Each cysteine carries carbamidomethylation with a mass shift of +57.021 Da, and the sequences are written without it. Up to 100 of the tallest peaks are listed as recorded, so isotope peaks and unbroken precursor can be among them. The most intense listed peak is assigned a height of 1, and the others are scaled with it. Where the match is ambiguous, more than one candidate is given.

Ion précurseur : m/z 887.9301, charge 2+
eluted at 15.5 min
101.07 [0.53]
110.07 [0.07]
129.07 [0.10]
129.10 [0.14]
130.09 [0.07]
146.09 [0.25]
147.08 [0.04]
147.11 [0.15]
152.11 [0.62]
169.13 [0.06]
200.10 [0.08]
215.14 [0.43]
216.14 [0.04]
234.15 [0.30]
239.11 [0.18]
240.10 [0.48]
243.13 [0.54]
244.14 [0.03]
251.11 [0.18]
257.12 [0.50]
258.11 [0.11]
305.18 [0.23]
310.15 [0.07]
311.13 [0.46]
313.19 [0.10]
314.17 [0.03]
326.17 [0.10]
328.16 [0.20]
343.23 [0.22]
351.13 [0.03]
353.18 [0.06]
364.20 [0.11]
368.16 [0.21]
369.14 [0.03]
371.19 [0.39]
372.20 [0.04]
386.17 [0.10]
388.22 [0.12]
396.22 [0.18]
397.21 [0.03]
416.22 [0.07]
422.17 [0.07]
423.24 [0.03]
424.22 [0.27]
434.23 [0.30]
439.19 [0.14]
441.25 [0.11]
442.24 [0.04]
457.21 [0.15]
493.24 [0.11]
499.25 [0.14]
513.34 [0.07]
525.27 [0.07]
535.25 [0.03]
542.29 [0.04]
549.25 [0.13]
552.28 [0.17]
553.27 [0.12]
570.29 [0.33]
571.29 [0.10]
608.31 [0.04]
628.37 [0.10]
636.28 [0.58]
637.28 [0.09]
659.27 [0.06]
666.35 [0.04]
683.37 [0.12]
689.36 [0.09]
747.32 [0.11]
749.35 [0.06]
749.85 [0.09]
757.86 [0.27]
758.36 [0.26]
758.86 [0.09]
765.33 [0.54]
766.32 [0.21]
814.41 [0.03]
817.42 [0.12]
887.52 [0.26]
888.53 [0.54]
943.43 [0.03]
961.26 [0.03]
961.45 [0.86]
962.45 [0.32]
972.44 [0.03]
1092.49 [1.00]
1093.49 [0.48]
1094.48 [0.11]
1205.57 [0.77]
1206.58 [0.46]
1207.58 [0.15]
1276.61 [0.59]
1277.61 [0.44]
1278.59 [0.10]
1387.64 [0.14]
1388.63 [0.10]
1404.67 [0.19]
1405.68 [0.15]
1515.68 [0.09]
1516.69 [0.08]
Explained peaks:
mz,ion
101.07,imm. Q
129.10,y1-H2O
130.09,y1-NH3
147.11,y1
200.10,int QA
215.14,a2
216.14,y2-H2O
234.15,y2
240.10,int EQ-H2O
243.13,b2
244.14,b2 isotope
257.12,int QQ
258.11,int EQ
305.18,y3
313.19,int QAL
326.17,int K[Crotonyl]E
328.16,int QQA
353.18,b3-H2O
368.16,int EQQ-H2O
371.19,b3
372.20,b3 isotope
386.17,int EQQ
416.22,y4-H2O
434.23,y4
441.25,int QQAL
457.21,int EQQA
499.25,b4
542.29,a5
549.25,y5
552.28,b5-H2O
553.27,b5-NH3
570.29,b5
571.29,b5 isotope
636.28,y6
637.28,y6 isotope
666.35,b6-NH3
683.37,b6
747.32,y7-H2O
757.86,y13-H2O^2+
758.36,y13-H2O^2+ isotope
758.86,y13-H2O^2+ 2nd isotope
765.33,y7
766.32,y7 isotope
814.41,b7
943.43,y8-H2O
961.45,y8
962.45,y8 isotope
1092.49,y9
1093.49,y9 isotope
1205.57,y10
1206.58,y10 isotope
1207.58,y10 2nd isotope
1276.61,y11
1277.61,y11 isotope
1387.64,y12-NH3
1404.67,y12
1405.68,y12 isotope
First choice: LEQQALMK[Crotonyl]ESDEASK (prob. 99%)
Precursor mass error: +0.1 ppm; Cleavages seen: 13 of 14; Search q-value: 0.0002; Protein match: Chaperone protein ClpB (clpB, P63285); Protein positions: 424-438; Taxon: Escherichia coli

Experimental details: The sample material stems from Escherichia coli. Conditions of this sample: material: whole-cell protein; genotype: wild type; extract: crotonyl-lysine peptide enrichment. Proteolysis was carried out with trypsin. Mass spectrometer: Q Exactive. Fragmentation method: HCD.